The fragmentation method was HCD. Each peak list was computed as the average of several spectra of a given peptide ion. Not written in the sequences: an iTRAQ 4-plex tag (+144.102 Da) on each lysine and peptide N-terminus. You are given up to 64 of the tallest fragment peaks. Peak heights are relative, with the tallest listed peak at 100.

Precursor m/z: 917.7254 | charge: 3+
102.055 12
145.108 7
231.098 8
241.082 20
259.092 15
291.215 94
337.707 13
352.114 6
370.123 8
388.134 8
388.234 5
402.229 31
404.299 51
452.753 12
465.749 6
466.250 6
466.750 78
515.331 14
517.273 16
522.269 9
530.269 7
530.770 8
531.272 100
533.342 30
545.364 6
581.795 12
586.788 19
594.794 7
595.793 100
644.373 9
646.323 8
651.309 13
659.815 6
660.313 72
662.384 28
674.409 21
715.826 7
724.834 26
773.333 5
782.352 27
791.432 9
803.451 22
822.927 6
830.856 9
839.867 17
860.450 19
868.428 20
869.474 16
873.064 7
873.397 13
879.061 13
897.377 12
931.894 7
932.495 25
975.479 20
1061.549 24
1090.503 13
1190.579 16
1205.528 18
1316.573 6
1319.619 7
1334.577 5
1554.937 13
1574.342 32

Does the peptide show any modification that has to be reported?
Yes, as follows: phosphorylation on S14.

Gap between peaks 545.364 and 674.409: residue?
Between the peaks lies a gap of 129.045, matching glutamate (E), for which the residue mass is 129.043.

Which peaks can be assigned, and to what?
{"102.055": "imm(E)", "145.108": "whole tag", "231.098": "internal EE-CO", "241.082": "internal EE-H2O", "259.092": "internal EE", "291.215": "y1", "337.707": "b4++", "370.123": "internal EEE-H2O", "388.134": "internal EEE", "402.229": "b5++", "404.299": "y2", "466.750": "b6++", "515.331": "y3-H2O", "522.269": "b7-H2O++", "531.272": "b7++", "533.342": "y3", "545.364": "b3", "586.788": "b8-H2O++", "595.793": "b8++", "644.373": "y4-H2O", "651.309": "b9-H2O++", "660.313": "b9++", "662.384": "y4", "674.409": "b4", "715.826": "b10-H2O++", "724.834": "b10++", "782.352": "b11++", "791.432": "y5", "803.451": "b5", "830.856": "b12-H2O++", "839.867": "b12++", "860.450": "y6-H3PO4", "897.377": "b13++", "931.894": "b14-H3PO4++", "932.495": "b6", "975.479": "y7-H3PO4", "1090.503": "y8-H3PO4", "1190.579": "b8", "1205.528": "y9-H3PO4", "1319.619": "b9", "1334.577": "y10-H3PO4"}

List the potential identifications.
KGAEEEEEEEDDDS[Phospho]EEEIK
Conf.: confident, 99%
Alternative assignments: none in contention

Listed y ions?
y1, y2, y3, y4 and y5.

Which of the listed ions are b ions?
b3, b4, b5, b6, b7, b8, b9, b10, b11, b12 and b13.

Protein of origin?
Dematin (Dmtn, Q9WV69), residues 213 to 231.